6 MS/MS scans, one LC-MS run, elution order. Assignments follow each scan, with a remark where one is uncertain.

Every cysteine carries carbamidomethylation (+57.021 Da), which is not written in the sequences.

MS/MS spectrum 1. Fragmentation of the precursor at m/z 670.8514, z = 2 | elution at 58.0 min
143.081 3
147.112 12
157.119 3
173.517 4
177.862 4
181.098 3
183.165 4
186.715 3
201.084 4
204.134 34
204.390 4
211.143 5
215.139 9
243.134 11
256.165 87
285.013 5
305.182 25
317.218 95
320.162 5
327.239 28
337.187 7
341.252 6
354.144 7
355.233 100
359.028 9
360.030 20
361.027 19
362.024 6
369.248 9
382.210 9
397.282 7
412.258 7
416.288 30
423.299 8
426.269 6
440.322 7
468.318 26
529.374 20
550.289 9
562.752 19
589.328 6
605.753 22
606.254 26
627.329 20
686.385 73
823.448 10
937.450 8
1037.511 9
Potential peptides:
1. LEFQHPGGAVTGK, very high, 99%
Mods: none | Error: -0.2 ppm | Matched intensity: 23% | Protein's organism: Bdellovibrio bacteriovorus | Measured neutral mass: 1339.688 Da | Order not shown by the fragments: L1-E2, F3-Q4, G7-A9
Annotation: [(147.11, "y1 +K"), (204.13, "y2 +G"), (305.18, "y3 +T"), (589.33, "y7"), (686.39, "y8 +P"), (823.45, "y9 +H"), (243.13, "b2 +LE"), (937.45, "b9"), (215.14, "a2"), (382.21, "internal PGGAV")]

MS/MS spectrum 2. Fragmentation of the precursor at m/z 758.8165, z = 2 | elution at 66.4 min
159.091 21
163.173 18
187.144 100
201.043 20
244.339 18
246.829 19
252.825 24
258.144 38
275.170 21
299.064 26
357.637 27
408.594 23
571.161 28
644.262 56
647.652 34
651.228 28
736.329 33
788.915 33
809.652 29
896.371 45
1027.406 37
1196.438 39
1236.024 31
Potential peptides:
1. TLM(+15.99)QMCQDMSQK, high, 90%
Mods: oxidation on M3 | Error: -0.4 ppm | Matched intensity: 37% | Protein's organism: Bdellovibrio bacteriovorus | Measured neutral mass: 1515.618 Da | Order not shown by the fragments: T1-Q4, Q7-S10, Q11-K12
Annotation: [(275.17, "y2 +QK"), (736.33, "y6"), (896.37, "y7 +C"), (1027.41, "y8 +M"), (258.14, "y2-NH3"), (187.14, "a2")]

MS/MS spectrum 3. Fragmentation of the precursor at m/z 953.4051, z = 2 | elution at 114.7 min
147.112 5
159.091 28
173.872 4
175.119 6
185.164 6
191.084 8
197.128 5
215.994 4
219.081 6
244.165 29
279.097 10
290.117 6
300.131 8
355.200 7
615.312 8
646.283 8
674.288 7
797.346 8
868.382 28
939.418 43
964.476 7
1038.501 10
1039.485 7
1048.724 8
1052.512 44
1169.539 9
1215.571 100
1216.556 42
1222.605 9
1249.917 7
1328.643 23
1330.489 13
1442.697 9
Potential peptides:
1. SMAWNM(+15.99)MYM(+15.99)LGGGAEPK, moderate, 80%
Measured neutral mass: 1904.796 Da
Annotation: [(147.11, "y1 +K"), (244.17, "y2 +P"), (615.31, "y7"), (1038.50, "y10 +YM(+15.99)L"), (1169.54, "y11 +M"), (219.08, "b2 +SM"), (290.12, "b3 +A"), (355.20, "y3-H2O"), (191.08, "a2"), (159.09, "imm(W)")]

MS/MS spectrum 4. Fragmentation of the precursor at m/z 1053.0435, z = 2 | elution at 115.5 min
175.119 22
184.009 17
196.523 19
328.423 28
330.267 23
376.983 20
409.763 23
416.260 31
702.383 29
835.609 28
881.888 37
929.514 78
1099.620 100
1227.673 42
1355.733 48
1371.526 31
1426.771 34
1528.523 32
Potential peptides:
1. LMSEAFAQQGINIQSAQIR, high, 90%
Mods: none | Error: -0.5 ppm | Matched intensity: 60% | Measured neutral mass: 2104.072 Da | Order not shown by the fragments: L1-F6, G10-I11, N12-I13, Q14-A16, Q17-I18
Annotation: [(175.12, "y1 +R"), (416.26, "y3 +QI"), (702.38, "y6 +QSA"), (929.51, "y8 +NI"), (1099.62, "y10 +GI"), (1227.67, "y11 +Q"), (1355.73, "y12 +Q"), (1426.77, "y13 +A")]

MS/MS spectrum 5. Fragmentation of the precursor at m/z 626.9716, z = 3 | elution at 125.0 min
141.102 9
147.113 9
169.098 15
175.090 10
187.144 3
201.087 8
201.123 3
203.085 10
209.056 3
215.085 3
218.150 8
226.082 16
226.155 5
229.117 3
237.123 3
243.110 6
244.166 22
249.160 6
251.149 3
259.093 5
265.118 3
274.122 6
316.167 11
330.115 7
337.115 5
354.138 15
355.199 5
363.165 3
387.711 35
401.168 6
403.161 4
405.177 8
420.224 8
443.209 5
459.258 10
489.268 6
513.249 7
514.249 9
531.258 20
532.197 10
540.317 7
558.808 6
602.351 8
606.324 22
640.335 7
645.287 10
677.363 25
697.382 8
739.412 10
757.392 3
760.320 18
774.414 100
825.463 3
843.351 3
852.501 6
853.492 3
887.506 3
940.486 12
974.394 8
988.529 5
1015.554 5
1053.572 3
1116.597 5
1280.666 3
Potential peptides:
1. MAAEEIDMTLPAFSQPK, very high, 99%
Mods: none | Error: +1.4 ppm | Matched intensity: 63% | Protein's organism: Bdellovibrio bacteriovorus | Measured neutral mass: 1877.893 Da | Order not shown by the fragments: M1-A2, E5-I6, M8-T9, S14-Q15
Annotation: [(147.11, "y1 +K"), (244.17, "y2 +P"), (459.26, "y4 +SQ"), (606.32, "y5 +F"), (677.36, "y6 +A"), (774.41, "y7 +P"), (387.71, "y7++"), (887.51, "y8 +L"), (203.09, "b2 +MA"), (274.12, "b3 +A"), (403.16, "b4 +E"), (645.29, "b6 +EI"), (760.32, "b7 +D"), (226.16, "y2-H2O"), (355.20, "y3-NH3"), (757.39, "y7-NH3"), (974.39, "b9-H2O"), (175.09, "a2"), (141.10, "internal PA-CO"), (169.10, "internal PA"), (201.09, "internal AE"), (201.12, "internal ID-CO"), (229.12, "internal ID"), (259.09, "internal EE"), (316.17, "internal PAF"), (363.17, "internal FSQ"), (401.17, "internal AAEE"), (531.26, "internal PAFSQ")]
Probable co-eluting peptide: ENQILYTYLHLAAEAK/3 at m/z 626.33, with y2 218.15, y5 489.27, y6 602.35, y7 739.41, y9 1015.55, y10 1116.60

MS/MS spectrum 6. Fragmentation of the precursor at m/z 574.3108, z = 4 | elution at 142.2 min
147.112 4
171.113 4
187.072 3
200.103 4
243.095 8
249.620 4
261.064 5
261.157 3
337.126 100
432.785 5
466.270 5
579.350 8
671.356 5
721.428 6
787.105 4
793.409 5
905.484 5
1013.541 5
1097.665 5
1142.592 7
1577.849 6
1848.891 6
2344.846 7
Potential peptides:
1. IGIGAQMIGIAQGAYEAALGYVK, high, 90%
Mods: none | Error: +0.0 ppm | Matched intensity: 17% | Measured neutral mass: 2293.214 Da | Order not shown by the fragments: I1-G2, I3-M7, I8-A14, Y15-E16, G20-V22
Annotation: [(147.11, "y1 +K"), (466.27, "y4 +GYV"), (579.35, "y5 +L"), (721.43, "y7 +AA"), (1013.54, "y9 +YE"), (171.11, "b2 +IG"), (671.36, "b7")]

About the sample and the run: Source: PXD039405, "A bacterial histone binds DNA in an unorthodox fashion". Sample conditions: organism: Bdellovibrio bacteriovorus; material: cells; extract: whole cell extract; method: Q Exactive, HCD, 120 min gradient. Cleavage enzyme: trypsin. Fragmentation | HCD.